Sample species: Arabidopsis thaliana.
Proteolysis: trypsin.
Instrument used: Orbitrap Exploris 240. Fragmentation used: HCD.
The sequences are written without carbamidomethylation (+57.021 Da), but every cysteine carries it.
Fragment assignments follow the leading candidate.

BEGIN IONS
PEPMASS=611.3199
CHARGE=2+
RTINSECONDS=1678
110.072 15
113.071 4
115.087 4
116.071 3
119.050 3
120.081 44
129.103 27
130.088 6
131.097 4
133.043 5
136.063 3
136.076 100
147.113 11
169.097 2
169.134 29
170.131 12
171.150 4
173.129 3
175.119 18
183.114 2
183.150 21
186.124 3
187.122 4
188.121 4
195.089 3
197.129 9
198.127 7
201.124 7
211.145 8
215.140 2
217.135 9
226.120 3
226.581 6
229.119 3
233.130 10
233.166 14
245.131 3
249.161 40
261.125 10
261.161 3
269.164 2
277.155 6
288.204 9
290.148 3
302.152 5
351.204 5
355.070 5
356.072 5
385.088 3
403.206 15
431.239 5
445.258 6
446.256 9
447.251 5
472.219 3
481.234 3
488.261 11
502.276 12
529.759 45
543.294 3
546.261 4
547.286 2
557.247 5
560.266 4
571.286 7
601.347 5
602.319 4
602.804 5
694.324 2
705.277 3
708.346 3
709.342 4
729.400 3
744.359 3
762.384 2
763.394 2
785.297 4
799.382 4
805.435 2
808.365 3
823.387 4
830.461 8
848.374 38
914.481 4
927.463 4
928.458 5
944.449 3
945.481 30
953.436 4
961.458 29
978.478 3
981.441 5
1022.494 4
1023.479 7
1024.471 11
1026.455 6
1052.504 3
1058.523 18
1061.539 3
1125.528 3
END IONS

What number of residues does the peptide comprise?
10 amino acid residues.

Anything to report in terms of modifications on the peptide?
Negative.

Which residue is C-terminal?
Lysine, i.e. K.

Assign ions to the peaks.
136.076 immonium Y; 529.759 b9-NH3++; 120.081 immonium F; 249.161 a2+; 945.481 y8+; 129.103 y1-H2O+; 110.072 immonium H; 147.113 y1+; 488.261 y4+; 830.461 y7+; 277.155 b2+; 130.088 y1-NH3+; 601.347 y5+; 602.804 precursor-NH3++; 351.204 y3+; 928.458 b8+; 927.463 y8-H2O+; 602.319 precursor-H2O++; 729.400 y6+

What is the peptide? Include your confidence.
YLDTQIHGFK
Assignment confidence: almost certain, 99%

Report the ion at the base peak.
mz=136.076; ion=immonium Y; description=the immonium ion of tyrosine